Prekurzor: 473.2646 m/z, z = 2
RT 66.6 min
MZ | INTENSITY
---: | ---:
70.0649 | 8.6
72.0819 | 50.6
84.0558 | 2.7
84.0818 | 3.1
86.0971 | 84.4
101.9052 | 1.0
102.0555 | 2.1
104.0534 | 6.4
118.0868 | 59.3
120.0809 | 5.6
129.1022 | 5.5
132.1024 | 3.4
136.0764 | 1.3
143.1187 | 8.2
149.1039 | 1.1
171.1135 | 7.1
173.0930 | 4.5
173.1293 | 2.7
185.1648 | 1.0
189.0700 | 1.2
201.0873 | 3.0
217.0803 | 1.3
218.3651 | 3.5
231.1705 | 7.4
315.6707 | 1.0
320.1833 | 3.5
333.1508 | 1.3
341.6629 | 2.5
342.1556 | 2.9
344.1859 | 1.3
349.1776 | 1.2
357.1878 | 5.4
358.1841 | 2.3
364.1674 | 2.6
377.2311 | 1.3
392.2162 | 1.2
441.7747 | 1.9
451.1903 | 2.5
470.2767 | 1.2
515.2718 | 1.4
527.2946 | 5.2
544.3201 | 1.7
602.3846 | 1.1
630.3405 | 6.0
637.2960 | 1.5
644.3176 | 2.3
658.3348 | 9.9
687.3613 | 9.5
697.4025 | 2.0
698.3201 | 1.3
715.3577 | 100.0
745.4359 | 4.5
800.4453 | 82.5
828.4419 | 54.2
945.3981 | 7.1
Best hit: AERLGMGLV - 0.99
Formula: C40H72N12O12S
Theoretical neutral mass: 944.5113 Da
Precursor error: +3.5 ppm
Matched intensity: 86%
Bonds covered: 7 of 8
Protein: ADP-ribosylation factor GTPase-activating protein 2 (ARFGAP2, Q8N6H7)
Neutral mass: 944.515 Da
Order taken from the database: A1-E2
Fragment assignments:
m/z 118.0868: y1
m/z 231.1705: y2
m/z 745.4359: y7
m/z 201.0873: b2
m/z 357.1878: b3
m/z 470.2767: b4
m/z 527.2946: b5
m/z 658.3348: b6
m/z 715.3577: b7
m/z 358.1841: b7(2+)
m/z 828.4419: b8
m/z 349.1776: b7-H2O(2+)
m/z 173.0930: a2
m/z 630.3405: a6
m/z 687.3613: a7
m/z 800.4453: a8
m/z 143.1187: int(LG-CO)
m/z 171.1135: int(LG)
m/z 189.0700: int(GM)
m/z 72.0819: V immonium
m/z 86.0971: L/I immonium
m/z 102.0555: E immonium
m/z 104.0534: M immonium

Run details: Species of origin: Homo sapiens. The sample: extract: MHC class I immunoprecipitated peptides. These peptides were analyzed without prior protease digestion. Instrument = orbitrap.